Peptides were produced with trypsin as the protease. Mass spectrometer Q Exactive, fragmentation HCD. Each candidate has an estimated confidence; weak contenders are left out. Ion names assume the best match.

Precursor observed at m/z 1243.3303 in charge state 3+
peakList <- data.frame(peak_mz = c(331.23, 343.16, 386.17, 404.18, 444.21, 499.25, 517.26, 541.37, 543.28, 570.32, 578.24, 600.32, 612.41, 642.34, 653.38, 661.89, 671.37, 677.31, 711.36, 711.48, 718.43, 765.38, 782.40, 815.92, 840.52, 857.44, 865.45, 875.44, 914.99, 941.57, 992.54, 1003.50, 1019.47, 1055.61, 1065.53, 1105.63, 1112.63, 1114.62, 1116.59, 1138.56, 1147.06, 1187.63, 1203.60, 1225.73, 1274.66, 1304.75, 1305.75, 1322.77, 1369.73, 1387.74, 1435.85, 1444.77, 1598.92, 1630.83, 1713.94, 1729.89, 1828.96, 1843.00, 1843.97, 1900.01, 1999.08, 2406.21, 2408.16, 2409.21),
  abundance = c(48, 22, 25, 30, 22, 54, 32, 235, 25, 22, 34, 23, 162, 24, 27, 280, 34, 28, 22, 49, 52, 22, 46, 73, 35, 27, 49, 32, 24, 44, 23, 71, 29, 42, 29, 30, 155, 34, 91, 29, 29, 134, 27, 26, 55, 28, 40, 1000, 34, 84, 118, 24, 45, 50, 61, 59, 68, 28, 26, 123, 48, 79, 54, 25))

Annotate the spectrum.
* 331.23 = y3
* 541.37 = y5
* 612.41 = y6
* 711.48 = y7
* 840.52 = y8
* 941.57 = y9
* 1055.61 = y10
* 1112.63 = y11
* 1322.77 = y13
* 661.89 = y13²⁺
* 1435.85 = y14
* 718.43 = y14²⁺
* 1598.92 = y15
* 1713.94 = y16
* 1843.00 = y17
* 1900.01 = y18
* 1999.08 = y19
* 404.18 = b4
* 517.26 = b5
* 875.44 = b8
* 1003.50 = b9
* 1116.59 = b10
* 1187.63 = b11
* 1274.66 = b12
* 1387.74 = b13
* 1444.77 = b14
* 1630.83 = b16
* 815.92 = b16²⁺
* 1729.89 = b17
* 865.45 = b17²⁺
* 1828.96 = b18
* 914.99 = b18²⁺
* 1065.53 = b21²⁺
* 1147.06 = b22²⁺
* 2406.21 = b23
* 1203.60 = b23²⁺
* 1304.75 = y13-H2O
* 1305.75 = y13-NH3
* 653.38 = y13-NH3²⁺
* 386.17 = b4-H2O
* 499.25 = b5-H2O
* 857.44 = b8-H2O
* 1369.73 = b13-H2O
* 1138.56 = b22-NH3²⁺
* 343.16 = internal GGEV
* 444.21 = internal NTEV

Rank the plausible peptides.
1. TSNTITKEQLASLGGEVVGEDYLPLGNTEVAPIIAK	99%

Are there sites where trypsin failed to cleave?
1, after K7.